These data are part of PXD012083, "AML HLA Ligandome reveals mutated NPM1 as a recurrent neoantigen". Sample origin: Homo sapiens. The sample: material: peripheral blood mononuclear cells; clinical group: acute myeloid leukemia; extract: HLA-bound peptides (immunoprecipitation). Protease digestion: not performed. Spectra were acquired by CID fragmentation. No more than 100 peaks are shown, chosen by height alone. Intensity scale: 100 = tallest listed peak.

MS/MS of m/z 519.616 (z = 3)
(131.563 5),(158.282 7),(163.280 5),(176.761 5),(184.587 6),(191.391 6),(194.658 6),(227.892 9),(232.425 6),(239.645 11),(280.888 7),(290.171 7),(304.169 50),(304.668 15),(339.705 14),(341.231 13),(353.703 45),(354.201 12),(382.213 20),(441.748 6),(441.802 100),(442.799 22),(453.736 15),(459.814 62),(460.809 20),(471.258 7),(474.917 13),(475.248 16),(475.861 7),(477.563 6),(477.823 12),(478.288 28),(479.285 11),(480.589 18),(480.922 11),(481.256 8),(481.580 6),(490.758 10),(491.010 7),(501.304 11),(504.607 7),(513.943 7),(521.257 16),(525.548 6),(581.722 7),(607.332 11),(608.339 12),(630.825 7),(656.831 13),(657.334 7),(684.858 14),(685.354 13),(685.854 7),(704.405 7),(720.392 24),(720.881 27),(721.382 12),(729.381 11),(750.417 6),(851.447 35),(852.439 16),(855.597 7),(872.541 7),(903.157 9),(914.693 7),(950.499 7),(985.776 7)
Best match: RLAHEVGWKYQAV
Match confidence: 99%
Formula: C72H109N21O18; Explained intensity: 36%; Bonds covered: 8 of 12; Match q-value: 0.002; Source protein: Large ribosomal subunit protein uL13 (RPL13A, P40429); Species: Homo sapiens; Measured neutral mass: 1555.826 Da; Residues whose order the peaks leave open: R1-A3, K9-Q11
Fragment assignments: 608.34 [y5]; 851.45 [y7]; 950.50 [y8]; 341.23 [b3]; 478.29 [b4]; 239.65 [b4^2]; 607.33 [b5]; 304.17 [b5^2]; 353.70 [b6^2]; 382.21 [b7^2]; 475.25 [b8^2]; 684.86 [b11^2]; 720.39 [b12^2]; 513.94 [p-NH3^3]; 304.67 [b5^2 isotope]; 354.20 [b6^2 isotope]; 685.35 [b11^2 isotope]; 685.85 [b11^2 2nd isotope]